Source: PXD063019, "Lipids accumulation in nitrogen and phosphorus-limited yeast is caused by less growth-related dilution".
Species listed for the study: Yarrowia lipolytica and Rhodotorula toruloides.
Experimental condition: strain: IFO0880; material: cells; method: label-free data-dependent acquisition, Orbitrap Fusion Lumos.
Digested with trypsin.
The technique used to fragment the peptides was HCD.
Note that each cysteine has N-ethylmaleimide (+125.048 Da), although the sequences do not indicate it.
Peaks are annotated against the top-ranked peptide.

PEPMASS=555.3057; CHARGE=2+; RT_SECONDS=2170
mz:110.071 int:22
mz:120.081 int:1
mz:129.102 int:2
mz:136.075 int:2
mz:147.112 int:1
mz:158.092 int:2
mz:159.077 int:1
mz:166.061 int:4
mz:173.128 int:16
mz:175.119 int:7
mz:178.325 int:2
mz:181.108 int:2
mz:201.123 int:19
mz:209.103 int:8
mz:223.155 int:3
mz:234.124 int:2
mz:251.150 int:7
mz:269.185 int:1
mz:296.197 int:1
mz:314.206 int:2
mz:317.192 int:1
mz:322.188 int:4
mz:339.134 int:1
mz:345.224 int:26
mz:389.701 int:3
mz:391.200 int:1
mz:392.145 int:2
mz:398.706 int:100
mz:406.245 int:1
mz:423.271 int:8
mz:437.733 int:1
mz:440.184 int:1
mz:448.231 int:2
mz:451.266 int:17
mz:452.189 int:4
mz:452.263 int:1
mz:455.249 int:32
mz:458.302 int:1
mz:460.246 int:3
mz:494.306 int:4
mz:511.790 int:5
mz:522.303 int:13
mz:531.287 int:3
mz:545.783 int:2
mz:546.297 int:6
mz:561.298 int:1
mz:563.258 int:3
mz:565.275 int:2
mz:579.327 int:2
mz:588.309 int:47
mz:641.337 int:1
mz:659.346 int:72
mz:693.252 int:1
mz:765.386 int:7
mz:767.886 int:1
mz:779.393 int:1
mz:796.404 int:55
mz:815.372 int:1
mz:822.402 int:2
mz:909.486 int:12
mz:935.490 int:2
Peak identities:
175.119	y1
345.224	y3
460.246	y4
531.287	y5
588.309	y6
659.346	y7
796.404	y8
398.706	y8++
909.486	y9
455.249	y9++
511.790	y10++
201.123	b2
314.206	b3
451.266	b4
522.303	b5
579.327	b6
765.386	b8
822.402	b9
935.490	b10
158.092	y1-NH3
641.337	y7-H2O
389.701	y8-H2O++
296.197	b3-H2O
173.128	a2
423.271	a4
494.306	a5
546.297	p-H2O++
181.108	int. HA-CO
209.103	int. HA
223.155	int. IH-CO
251.150	int. IH
322.188	int. IHA
110.071	imm H
Best match: SLIHAGADGLR
Match confidence: 0.99
Mods: none | Precursor mass error: -1.9 ppm | Backbone bonds with an ion: 10 of 10 | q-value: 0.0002 | Neutral mass: 1108.597 Da | Peptide ends: one end was not made by the enzyme